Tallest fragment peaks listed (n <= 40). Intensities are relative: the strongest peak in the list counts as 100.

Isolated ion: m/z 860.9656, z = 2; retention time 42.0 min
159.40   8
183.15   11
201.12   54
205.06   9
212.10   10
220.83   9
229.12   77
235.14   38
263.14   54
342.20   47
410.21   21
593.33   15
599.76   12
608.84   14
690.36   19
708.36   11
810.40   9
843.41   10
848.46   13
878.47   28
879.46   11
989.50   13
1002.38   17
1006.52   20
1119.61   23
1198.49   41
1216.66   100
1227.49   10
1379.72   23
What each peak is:
y5	593.33
y6	708.36
y8	878.47
y9	1006.52
y10	1119.61
y11	1216.66
y11^2+	608.84
y12	1379.72
y12^2+	690.36
b2	229.12
b3	342.20
y9-NH3	989.50
a2	201.12
First choice: DLIYPLQGIDGEFIK
Confidence: confident
Elemental formula: C81H125N17O24
Monoisotopic mass: 1719.9083 Da
Bond coverage: 8 of 14
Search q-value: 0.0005
Order not fixed by the main ion series: D1-L2, G8-I9, G11-K15

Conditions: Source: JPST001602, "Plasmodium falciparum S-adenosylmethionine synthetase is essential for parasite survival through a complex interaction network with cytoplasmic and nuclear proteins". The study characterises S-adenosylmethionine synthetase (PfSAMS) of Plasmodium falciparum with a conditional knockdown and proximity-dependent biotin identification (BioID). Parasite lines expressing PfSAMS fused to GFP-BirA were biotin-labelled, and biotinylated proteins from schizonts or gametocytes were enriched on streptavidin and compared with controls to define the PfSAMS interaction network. The peptides come from proteins digested with trypsin. The spectra were recorded with HCD fragmentation.